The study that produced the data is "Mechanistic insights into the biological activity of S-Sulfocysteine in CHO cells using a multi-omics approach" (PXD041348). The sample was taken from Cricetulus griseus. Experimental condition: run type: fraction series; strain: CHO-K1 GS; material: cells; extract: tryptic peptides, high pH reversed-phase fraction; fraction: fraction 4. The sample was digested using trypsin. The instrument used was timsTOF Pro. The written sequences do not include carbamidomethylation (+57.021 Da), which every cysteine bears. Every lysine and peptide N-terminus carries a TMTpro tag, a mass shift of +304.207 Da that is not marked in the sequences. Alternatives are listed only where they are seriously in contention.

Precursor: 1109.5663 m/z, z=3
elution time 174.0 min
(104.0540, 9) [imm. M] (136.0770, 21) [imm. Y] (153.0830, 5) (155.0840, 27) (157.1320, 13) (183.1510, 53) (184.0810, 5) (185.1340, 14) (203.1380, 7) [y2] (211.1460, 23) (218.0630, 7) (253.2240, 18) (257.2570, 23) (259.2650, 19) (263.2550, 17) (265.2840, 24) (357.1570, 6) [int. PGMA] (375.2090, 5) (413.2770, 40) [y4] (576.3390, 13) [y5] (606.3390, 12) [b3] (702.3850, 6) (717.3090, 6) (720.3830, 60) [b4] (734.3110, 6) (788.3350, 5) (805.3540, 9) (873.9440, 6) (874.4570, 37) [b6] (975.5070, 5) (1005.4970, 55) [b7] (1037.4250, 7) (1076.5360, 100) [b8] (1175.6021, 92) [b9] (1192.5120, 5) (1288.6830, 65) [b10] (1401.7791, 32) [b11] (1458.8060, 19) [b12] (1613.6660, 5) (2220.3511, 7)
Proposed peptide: DSVNPGMAVLLGCGALSSTCGQLASYPLAL (fairly confident)
Modified residues: only the fixed ones; Elemental formula: C137[13C]7H237N35[15N]2O46S3; Error: +2.7 ppm; Matched intensity: 64%; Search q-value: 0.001; Specificity: one end was not made by the enzyme; Order not shown by the fragments: D1-V3, P5-G6, C13-S25, P27-L28, A29-L30